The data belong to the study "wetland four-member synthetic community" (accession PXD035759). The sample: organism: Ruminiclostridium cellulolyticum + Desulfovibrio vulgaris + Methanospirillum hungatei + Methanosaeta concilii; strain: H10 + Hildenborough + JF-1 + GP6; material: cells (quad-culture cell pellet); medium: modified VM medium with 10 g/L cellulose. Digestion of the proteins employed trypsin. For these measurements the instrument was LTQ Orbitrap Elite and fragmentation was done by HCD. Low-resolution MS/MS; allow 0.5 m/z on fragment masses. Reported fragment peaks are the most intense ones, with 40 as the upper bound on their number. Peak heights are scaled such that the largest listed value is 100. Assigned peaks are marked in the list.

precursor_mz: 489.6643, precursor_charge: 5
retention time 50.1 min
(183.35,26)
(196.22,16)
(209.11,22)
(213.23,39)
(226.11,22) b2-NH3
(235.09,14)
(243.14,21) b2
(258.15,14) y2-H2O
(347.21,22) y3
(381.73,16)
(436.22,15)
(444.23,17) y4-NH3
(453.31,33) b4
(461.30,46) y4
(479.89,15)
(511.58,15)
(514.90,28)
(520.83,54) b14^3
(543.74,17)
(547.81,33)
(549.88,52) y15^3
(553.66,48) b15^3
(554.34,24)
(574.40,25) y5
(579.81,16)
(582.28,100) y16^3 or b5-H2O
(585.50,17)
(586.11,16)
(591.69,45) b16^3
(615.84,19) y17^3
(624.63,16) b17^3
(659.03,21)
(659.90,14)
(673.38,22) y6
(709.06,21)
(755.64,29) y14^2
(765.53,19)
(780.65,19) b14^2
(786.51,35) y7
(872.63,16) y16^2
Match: NKPIFTPHVDTGDHVIVLNAEK (0.99)
PTMs: none
Elemental formula: C110H174N30O33
Intensity explained: 62%
Backbone bonds with an ion: 12 of 21
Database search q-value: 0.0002
Taxon: Ruminiclostridium cellulolyticum
Measured neutral mass: 2443.285 Da
Residues the ladder does not order: N1-K2, P3-I4, V9-H14, A20-K22